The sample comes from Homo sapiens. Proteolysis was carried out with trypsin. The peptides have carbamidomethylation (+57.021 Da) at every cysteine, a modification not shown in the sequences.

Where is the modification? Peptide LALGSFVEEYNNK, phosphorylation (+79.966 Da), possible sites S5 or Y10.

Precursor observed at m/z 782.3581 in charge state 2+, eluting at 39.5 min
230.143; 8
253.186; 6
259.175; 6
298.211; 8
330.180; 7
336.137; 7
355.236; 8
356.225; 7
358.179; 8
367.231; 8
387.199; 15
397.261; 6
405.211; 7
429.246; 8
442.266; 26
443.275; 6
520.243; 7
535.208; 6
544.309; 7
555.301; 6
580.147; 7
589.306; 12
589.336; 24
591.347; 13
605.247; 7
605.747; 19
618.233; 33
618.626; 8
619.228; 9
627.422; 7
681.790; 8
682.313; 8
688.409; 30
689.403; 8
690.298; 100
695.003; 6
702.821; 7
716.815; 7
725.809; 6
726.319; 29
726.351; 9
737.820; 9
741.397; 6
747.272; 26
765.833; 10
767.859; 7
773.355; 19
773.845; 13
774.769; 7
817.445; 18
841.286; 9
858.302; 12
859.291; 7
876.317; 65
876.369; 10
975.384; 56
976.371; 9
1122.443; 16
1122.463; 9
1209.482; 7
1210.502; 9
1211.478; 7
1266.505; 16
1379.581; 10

The site is Y10, that is, LALGSFVEEY[Phospho]NNK. The ion evidence from y4 at 618.233, y6 at 876.317 and y7 at 975.384 matches a modified Y10 and not a modification on S5.

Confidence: 99%
Assigned peaks: b3 298.211; b4 355.236; y3-NH3 358.179; LGSF internal 405.211; b5 442.266; b6 589.336; y9++ 605.247; y4 618.233; y11-NH3++ 681.790; b7 688.409; y11++ 690.298; y12-H2O++ 716.815; y12++ 725.809; y5 747.272; precursor-H2O++ 773.355; precursor-NH3++ 773.845; b8 817.445; y6-H2O 858.302; y6-NH3 859.291; y6 876.317; y7 975.384; y8 1122.443; y9 1209.482; y10 1266.505; y11 1379.581